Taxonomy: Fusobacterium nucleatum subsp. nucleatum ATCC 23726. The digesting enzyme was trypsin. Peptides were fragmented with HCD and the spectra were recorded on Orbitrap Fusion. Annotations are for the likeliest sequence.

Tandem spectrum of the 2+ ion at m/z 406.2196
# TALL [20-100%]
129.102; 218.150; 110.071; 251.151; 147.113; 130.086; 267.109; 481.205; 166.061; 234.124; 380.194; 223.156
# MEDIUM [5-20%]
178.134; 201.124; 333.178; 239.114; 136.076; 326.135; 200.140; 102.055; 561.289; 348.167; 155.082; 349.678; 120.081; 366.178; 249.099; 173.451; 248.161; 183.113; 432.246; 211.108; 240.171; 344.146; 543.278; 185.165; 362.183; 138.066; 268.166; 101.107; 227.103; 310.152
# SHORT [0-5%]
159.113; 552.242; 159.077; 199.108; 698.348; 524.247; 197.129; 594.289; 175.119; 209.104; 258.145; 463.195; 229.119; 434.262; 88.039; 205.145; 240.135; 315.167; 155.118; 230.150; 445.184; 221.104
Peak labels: 147.113 y(1), 218.150 y(2), 333.178 y(3), 432.246 y(4), 561.289 y(5), 698.348 y(6), 349.678 y(6) 2+, 251.151 b(2), 380.194 b(3), 240.135 b(4) 2+, 594.289 b(5), 129.102 y(1)-H2O, 130.086 y(1)-NH3, 200.140 y(2)-H2O, 201.124 y(2)-NH3, 315.167 y(3)-H2O, 543.278 y(5)-H2O, 362.183 b(3)-H2O, 223.156 a(2), 211.108 internal-EV-H2O, 229.119 internal-EV, 239.114 internal-HE-CO, 249.099 internal-HE-H2O, 267.109 internal-HE, 326.135 internal-EVD-H2O, 344.146 internal-EVD, 348.167 internal-HEV-H2O, 366.178 internal-HEV, 481.205 internal-HEVD, 88.039 D immonium, 101.107 K immonium, 102.055 E immonium, 110.071 H immonium
Proposed sequence: LHEVDAK
Estimated confidence: 99%
Close rivals: none in contention
Modifications: none
Molecular formula: C35H58N10O12
Calculated monoisotopic mass: 810.4236 Da
Intensity explained: 76%
Cleavages seen: 6 of 6
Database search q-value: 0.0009
Observed mass: 810.425 Da
Order not shown by the fragments: none